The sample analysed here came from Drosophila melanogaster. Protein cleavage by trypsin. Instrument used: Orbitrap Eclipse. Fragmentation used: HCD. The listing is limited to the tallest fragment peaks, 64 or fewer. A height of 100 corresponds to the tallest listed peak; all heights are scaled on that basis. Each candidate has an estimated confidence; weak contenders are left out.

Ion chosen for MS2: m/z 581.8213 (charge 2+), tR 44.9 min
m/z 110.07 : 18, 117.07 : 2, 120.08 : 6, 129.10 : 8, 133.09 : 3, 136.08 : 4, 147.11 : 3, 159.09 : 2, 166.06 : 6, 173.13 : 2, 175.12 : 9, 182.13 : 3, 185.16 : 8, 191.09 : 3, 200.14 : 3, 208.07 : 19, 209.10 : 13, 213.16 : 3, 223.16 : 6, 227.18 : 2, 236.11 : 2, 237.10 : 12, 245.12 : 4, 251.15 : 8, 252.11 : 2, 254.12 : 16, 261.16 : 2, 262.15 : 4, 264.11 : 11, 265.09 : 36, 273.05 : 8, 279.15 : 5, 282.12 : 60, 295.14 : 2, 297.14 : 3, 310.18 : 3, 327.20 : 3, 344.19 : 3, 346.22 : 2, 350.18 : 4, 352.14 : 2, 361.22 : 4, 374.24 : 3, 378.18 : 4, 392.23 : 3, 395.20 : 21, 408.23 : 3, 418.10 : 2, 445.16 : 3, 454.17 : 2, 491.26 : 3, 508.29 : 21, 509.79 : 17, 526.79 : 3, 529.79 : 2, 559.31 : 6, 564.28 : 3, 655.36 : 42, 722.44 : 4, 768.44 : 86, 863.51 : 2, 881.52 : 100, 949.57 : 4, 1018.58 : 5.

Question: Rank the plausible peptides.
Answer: (cam)-SHLLFFVSR
Est. probability: 85%
Alternative assignments: nothing close

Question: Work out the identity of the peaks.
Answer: 175.12 is y1+ | 262.15 is y2+ | 361.22 is y3+ | 768.44 is y6+ | 881.52 is y7+ | 1018.58 is y8+ | 509.79 is y8++ | 282.12 is b2+ | 395.20 is b3+ | 508.29 is b4+ | 655.36 is b5+ | 245.12 is y2-NH3+ | 344.19 is y3-NH3+ | 491.26 is y4-NH3+ | 863.51 is y7-H2O+ | 264.11 is b2-H2O+ | 117.07 is a1+ | 254.12 is a2+ | 223.16 is int. HL-CO | 227.18 is int. LL | 251.15 is int. HL | 261.16 is int. LF | 295.14 is int. FF | 374.24 is int. LLF | 408.23 is int. LFF | 110.07 is imm(H) | 120.08 is imm(F)

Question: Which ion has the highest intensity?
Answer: Ion y7+ is the peak at m/z 881.52: the last 7 residues (LLFFVSR), charge 1+.

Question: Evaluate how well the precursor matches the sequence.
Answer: m/z calculated: 581.8220. Resulting error: -1.2 ppm.

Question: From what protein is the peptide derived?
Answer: Protein disulfide-isomerase (Pdi, P54399), residues 255 to 263.